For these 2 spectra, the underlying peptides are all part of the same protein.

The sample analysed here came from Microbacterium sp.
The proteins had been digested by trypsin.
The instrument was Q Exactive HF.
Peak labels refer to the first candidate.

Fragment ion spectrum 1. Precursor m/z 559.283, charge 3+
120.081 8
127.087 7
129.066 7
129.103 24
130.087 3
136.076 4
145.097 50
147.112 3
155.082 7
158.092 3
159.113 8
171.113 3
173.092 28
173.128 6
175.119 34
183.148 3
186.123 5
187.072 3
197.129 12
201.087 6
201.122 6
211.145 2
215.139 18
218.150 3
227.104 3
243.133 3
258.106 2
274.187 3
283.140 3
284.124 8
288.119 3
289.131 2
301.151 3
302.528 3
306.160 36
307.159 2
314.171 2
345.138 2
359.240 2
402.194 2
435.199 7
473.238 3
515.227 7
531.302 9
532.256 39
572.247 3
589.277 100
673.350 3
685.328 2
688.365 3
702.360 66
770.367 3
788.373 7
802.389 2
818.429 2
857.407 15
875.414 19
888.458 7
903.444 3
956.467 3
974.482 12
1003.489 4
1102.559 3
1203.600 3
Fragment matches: 145.097 a2, 155.082 b2-H2O, 158.092 y1-NH3, 171.113 internal-LG, 173.092 b2, 173.128 internal-TV-CO, 175.119 y1, 186.123 internal-GK, 187.072 internal-AD, 201.122 internal-TV, 227.104 internal-PE, 284.124 internal-GPE, 288.119 b3, 289.131 y2-NH3, 301.151 internal-DGK, 306.160 y2, 345.138 b4, 435.199 y3, 473.238 b5, 515.227 y4-NH3, 532.256 y4, 572.247 y5-NH3, 589.277 y5, 673.350 b7, 685.328 y6-NH3, 702.360 y6, 770.367 b8-H2O, 788.373 b8, 857.407 b9-H2O, 875.414 b9, 888.458 y8, 956.467 b10-H2O, 974.482 b10, 1003.489 y9, 1102.559 y10, 1203.600 y11
Sequences that fit:
* TADGKTVDSVLGPEMR (0.99)

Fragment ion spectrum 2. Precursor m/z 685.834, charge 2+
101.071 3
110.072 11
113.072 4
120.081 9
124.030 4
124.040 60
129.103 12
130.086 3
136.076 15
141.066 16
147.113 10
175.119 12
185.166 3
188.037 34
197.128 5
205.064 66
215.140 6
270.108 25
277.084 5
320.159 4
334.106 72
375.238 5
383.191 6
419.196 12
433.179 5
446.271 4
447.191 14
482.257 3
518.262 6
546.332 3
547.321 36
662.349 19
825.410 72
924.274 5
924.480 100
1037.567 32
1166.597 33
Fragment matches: 136.076 imm Y, 141.066 b2-CH4SO, 175.119 y1, 205.064 b2, 270.108 b3-CH4SO, 277.084 internal-M[+15.9949]E, 334.106 b3, 375.238 y3, 383.191 b4-CH4SO, 419.196 a4, 446.271 y4, 447.191 b4, 547.321 y5, 662.349 y6, 825.410 y7, 924.480 y8, 1037.567 y9, 1166.597 y10
Sequences that fit:
* GM[+15.9949]EIVYDTASLR (0.99)

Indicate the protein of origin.
Carbamoyl phosphate synthase large chain (carB, A0AAJ5VEA5, Microbacterium maritypicum).

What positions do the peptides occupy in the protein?
GMEIVYDTASLR (721-732), TADGKTVDSVLGPEMR (911-926).

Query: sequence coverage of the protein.
28 of 1095 residues (3%).